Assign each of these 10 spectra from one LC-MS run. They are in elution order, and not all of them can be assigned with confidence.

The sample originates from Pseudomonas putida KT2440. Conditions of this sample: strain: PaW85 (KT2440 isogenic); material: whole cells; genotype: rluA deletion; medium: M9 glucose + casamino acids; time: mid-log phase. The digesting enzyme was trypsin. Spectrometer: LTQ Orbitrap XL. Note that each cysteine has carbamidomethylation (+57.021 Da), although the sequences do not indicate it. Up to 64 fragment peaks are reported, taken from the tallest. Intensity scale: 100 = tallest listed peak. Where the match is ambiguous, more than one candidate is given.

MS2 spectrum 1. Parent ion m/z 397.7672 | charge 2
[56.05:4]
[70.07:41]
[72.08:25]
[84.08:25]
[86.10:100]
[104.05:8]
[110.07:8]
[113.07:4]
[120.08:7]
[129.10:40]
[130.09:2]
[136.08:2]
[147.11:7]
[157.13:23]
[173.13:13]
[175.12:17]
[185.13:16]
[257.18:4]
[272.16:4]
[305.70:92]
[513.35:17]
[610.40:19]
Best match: IAPPIKR
Confidence in the match: low
Alternative assignments: -
Assignments: 175.12 is y1, 513.35 is y4, 257.18 is y4(2+), 610.40 is y5, 305.70 is y5(2+), 185.13 is b2, 157.13 is a2, 70.07 is immonium P, 84.08 is immonium K-NH3, 86.10 is immonium L/I

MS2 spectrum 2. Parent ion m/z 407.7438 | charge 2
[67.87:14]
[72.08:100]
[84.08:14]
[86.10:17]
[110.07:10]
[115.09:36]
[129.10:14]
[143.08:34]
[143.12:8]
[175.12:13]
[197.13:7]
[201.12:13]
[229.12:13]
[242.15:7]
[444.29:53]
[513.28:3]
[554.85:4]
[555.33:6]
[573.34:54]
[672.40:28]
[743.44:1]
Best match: AAVEGVLR
Confidence in the match: high
Alternative assignments: -
Formula: C35H63N11O11; Calculated mass: 813.4709 Da; Explained intensity: 83%; Bond coverage: 5 of 7; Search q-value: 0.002; Species: Pseudomonas putida
Assignments: 175.12 is y1, 444.29 is y4, 573.34 is y5, 672.40 is y6, 743.44 is y7, 143.08 is b2, 242.15 is b3, 555.33 is y5-H2O, 115.09 is a2, 201.12 is int. VE-CO, 229.12 is int. VE, 72.08 is immonium V, 86.10 is immonium L/I

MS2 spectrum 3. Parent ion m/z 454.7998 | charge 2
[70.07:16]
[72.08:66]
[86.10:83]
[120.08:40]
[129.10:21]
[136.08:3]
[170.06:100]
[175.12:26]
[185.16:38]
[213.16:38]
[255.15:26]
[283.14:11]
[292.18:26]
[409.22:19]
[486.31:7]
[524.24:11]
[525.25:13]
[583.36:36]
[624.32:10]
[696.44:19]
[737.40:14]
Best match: IVLPPLTR
Confidence in the match: high
Alternative assignments: -
Formula: C43H77N11O10; Calculated mass: 907.5855 Da; Explained intensity: 57%; Bond coverage: 4 of 7; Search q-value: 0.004; Species: Pseudomonas putida
Assignments: 175.12 is y1, 486.31 is y4, 583.36 is y5, 292.18 is y5(2+), 696.44 is y6, 213.16 is b2, 185.16 is a2, 70.07 is immonium P, 72.08 is immonium V, 86.10 is immonium L/I

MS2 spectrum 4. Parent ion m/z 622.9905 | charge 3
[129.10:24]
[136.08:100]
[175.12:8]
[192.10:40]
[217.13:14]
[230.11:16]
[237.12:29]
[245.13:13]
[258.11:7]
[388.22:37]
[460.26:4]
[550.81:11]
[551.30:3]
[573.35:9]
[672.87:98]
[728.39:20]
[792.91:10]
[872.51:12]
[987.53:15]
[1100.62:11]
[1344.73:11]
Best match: unknown

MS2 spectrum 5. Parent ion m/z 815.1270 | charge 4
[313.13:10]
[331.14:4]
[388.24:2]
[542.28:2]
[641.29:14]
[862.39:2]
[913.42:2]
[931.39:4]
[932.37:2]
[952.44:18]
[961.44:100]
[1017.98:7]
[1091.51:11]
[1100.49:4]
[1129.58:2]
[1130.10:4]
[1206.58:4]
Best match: GSWAGAMGQTQFIPTTYNTHAVDFDGDGRR isolated at M+1
Confidence in the match: low
Alternative assignments: -
Assignments: 388.24 is y3, 862.39 is y15(2+), 961.44 is y17(2+), 641.29 is y17(3+), 1017.98 is y18(2+), 1091.51 is y19(2+), 952.44 is y26(3+), 331.14 is b3, 542.28 is y5-H2O, 313.13 is b3-H2O

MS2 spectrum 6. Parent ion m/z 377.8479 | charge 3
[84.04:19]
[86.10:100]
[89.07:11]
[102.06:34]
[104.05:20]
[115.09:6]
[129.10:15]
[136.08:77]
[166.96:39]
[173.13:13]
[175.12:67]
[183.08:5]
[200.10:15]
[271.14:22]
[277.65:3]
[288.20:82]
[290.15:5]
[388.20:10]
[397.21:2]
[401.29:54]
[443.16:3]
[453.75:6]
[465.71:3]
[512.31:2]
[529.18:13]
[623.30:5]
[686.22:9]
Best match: no peptide assigned

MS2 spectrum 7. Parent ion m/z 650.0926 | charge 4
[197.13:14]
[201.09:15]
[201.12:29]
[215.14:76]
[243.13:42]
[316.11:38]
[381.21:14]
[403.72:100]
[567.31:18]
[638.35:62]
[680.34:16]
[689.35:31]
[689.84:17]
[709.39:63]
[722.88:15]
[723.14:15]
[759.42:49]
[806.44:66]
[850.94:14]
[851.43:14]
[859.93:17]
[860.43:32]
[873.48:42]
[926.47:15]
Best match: unknown

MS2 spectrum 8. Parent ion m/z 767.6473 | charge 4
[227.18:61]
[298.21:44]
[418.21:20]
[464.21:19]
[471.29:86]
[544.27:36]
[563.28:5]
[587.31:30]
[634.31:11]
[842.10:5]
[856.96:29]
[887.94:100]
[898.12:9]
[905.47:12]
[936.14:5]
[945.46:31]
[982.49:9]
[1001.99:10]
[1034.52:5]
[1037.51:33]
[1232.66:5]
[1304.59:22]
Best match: unassigned

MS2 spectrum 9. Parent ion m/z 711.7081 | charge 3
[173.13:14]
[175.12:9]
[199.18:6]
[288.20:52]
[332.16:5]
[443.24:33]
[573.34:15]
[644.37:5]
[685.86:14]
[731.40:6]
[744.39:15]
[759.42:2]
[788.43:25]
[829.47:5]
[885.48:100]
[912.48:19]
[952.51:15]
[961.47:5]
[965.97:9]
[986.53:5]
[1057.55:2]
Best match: no confident match

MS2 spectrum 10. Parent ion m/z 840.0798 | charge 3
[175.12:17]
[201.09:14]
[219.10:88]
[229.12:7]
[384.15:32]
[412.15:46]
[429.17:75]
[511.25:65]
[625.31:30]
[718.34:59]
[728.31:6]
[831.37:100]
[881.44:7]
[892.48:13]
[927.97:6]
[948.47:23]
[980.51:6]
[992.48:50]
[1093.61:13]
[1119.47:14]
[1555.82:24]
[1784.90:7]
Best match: unidentified